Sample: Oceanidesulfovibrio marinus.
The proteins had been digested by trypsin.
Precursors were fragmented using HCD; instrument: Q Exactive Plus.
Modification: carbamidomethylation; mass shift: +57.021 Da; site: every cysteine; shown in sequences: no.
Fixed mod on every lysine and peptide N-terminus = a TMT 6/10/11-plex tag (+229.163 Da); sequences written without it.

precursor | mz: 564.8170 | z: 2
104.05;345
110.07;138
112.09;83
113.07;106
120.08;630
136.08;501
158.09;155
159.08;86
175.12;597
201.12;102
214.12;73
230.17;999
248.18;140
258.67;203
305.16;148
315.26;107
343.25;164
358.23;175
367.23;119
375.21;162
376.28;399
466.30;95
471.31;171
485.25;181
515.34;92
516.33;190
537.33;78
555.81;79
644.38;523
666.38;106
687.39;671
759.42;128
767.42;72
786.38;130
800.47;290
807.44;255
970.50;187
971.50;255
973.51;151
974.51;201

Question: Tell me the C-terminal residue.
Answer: Arginine, symbol R.

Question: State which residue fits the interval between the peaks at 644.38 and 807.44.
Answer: The match is tyrosine (Y): gap 163.06, residue mass 163.06.

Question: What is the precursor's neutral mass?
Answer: 1127.619 Da, i.e. (m/z − 1.00728) × 2.

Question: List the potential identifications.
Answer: LTAEYFR
Posterior probability: 99%

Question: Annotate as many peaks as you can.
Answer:
112.09 imm. R-NH3
120.08 imm. F
136.08 imm. Y
158.09 y1-NH3
175.12 y1
230.17 cleaved tag
305.16 y2-NH3
315.26 a1
343.25 b1
485.25 y3
515.34 b3
555.81 prec-H2O++
644.38 b4
786.38 y6
807.44 b5

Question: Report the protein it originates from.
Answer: ATP-dependent RecD-like DNA helicase (DQK91_14530, A0A6P1ZDU4), residues 286 to 292.